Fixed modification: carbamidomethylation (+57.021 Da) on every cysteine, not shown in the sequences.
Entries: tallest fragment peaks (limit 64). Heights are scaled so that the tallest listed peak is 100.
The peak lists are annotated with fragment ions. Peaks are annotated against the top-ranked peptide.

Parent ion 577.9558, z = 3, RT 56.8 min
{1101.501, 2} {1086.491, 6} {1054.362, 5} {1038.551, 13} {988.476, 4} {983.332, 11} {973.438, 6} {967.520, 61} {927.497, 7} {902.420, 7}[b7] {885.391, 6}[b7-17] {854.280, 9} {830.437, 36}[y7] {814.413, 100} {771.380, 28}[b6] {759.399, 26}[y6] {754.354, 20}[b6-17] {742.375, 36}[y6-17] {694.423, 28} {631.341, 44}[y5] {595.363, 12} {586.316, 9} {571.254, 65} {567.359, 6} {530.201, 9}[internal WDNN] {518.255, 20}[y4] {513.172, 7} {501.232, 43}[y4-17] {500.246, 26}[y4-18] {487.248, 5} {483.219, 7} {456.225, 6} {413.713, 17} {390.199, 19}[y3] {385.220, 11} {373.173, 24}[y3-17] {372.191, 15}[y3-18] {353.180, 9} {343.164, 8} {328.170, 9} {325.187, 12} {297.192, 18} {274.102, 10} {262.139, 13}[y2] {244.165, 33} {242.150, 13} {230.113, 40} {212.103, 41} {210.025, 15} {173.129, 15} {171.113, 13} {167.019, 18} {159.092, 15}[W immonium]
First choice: LKWDNNMAQIQQDK
Assignment confidence: secure
Not ruled out: nothing close
Formula: C74H118N22O24S | Calculated monoisotopic mass: 1730.8410 Da | Precursor error: +2.6 ppm | Matched intensity: 37% | Cleavages seen: 7 of 13 | Stretches of unproven order: L1-N6, D13-K14

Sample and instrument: The sample derives from Salmo salar. Plasma diluted to 40 µg protein, in-solution trypsin digestion, ZipTip C18 cleanup; nanoLC on 50 cm Acclaim PepMap C18 coupled to Q Exactive, DDA top-10 HCD, label-free MS1 quantification with MaxQuant. Sample conditions: material: blood plasma. The digest was prepared with trypsin. Spectrometer: Q Exactive.